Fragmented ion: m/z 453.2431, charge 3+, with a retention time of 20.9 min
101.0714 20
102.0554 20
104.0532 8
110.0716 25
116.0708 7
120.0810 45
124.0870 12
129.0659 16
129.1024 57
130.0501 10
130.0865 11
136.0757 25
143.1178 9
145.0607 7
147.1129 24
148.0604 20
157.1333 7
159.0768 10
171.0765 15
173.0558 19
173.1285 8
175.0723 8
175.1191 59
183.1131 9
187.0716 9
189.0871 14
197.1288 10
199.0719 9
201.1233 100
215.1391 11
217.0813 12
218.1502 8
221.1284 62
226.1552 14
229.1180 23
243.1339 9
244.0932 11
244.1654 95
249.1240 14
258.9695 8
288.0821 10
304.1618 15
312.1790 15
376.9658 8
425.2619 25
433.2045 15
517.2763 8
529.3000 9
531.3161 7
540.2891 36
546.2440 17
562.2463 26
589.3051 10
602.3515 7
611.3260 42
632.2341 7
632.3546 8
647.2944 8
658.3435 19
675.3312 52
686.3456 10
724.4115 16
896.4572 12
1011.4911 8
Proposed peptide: KMMKDLEGLHR (80%); other (20%)
Peak identities: 175.1191 y1 +R, 312.1790 y2 +H, 425.2619 y3 +L, 611.3260 y5 +EG, 724.4115 y6 +L, 102.0554 imm. E, 104.0532 imm. M, 110.0716 imm. H

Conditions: organism=Homo sapiens. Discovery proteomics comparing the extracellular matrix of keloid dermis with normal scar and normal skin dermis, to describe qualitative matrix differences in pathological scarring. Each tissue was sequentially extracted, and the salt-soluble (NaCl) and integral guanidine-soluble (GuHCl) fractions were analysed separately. Sample details: material: dermis (de-epithelialized skin); extract: 0.5 M sodium chloride (loosely bound ECM fraction). The peptides result from digestion with trypsin. Acquisition instrument: Q Exactive.